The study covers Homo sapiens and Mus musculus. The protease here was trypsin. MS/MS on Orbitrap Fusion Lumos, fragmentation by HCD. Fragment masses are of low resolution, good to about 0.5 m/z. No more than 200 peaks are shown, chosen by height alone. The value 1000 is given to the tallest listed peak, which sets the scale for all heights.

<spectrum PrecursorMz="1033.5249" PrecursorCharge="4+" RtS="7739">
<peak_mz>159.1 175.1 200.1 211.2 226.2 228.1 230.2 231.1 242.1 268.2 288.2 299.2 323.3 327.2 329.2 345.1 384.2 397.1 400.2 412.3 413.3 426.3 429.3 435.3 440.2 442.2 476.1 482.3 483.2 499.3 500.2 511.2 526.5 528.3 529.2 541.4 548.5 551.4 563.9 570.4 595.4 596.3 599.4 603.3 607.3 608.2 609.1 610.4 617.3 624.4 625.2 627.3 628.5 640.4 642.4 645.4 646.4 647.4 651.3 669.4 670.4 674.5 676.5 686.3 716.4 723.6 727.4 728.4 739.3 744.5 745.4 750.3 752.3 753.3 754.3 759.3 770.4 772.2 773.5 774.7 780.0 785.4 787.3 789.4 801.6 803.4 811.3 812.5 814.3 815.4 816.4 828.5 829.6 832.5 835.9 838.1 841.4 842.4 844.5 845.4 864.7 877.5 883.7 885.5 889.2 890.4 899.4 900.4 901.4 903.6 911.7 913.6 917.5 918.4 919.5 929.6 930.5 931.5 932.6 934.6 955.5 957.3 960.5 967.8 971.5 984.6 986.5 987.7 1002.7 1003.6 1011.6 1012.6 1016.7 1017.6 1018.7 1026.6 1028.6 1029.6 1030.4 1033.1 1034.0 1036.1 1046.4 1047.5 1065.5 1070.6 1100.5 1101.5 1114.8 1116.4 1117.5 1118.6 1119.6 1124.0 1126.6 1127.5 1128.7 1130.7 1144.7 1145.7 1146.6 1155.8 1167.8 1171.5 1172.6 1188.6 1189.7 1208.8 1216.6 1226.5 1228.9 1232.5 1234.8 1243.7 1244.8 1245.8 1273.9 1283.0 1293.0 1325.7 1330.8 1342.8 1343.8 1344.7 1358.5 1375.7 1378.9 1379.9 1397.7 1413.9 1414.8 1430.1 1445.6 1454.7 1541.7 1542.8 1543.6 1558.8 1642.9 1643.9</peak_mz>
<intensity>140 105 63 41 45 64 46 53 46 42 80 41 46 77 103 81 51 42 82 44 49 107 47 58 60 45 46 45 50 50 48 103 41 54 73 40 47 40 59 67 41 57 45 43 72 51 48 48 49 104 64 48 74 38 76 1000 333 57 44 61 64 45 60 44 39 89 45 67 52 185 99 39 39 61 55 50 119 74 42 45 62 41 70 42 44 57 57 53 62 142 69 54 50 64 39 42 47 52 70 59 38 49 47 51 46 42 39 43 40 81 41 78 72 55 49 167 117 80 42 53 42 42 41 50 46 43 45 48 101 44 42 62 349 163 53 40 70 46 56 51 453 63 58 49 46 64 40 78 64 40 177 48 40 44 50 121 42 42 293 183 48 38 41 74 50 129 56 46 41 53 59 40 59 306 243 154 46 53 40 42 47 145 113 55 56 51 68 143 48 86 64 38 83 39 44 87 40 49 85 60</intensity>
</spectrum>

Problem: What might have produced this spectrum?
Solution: DDNPSLQFEAAWALTNIASGTSAQTQAVVQSNAVPLFLR
Confidence: confident
Close rivals: none

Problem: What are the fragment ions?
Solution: 159.1: imm W; 175.1: y1+; 231.1: b2+; 288.2: y2+; 345.1: b3+; 435.3: y3+; 442.2: b4+; 511.2: b5-H2O+; 529.2: b5+; 548.5: y4+; 642.4: b6+; 645.4: y5+; 646.4: y5+ iso1; 723.6: b13++; 744.5: y6+; 745.4: y6+ iso1; 770.4: b7+; 815.4: y7+; 816.4: y7+ iso1; 899.4: b8-H2O+; 917.5: b8+; 929.6: y8+; 930.5: y8+ iso1; 1016.7: y9+; 1017.6: y9+ iso1; 1046.4: b9+; 1047.5: b9+ iso1; 1117.5: b10+; 1118.6: b10+ iso1; 1127.5: y10-NH3+; 1128.7: y10-NH3+ iso1; 1144.7: y10+; 1188.6: b11+; 1189.7: b11+ iso1; 1243.7: y11+; 1244.8: y11+ iso1; 1342.8: y12+; 1413.9: y13+; 1414.8: y13+ iso1; 1445.6: b13+; 1642.9: y15+; 1643.9: y15+ iso1

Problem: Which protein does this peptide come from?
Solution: Importin subunit alpha-4 (KPNA3, O00505, Homo sapiens), residues 126 to 164; the same sequence is also encoded elsewhere (other genes: 1).

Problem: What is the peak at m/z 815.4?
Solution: The peak at m/z 815.4 is y7+: the last 7 residues (AVPLFLR), charge 1+.

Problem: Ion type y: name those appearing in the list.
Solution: y1, y2, y3, y4, y5, y6, y7, y8, y9, y10, y11, y12, y13 and y15.

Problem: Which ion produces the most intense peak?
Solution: Ion: y5+. m/z: 645.4. Corresponds to the last 5 residues (PLFLR), charge 1+.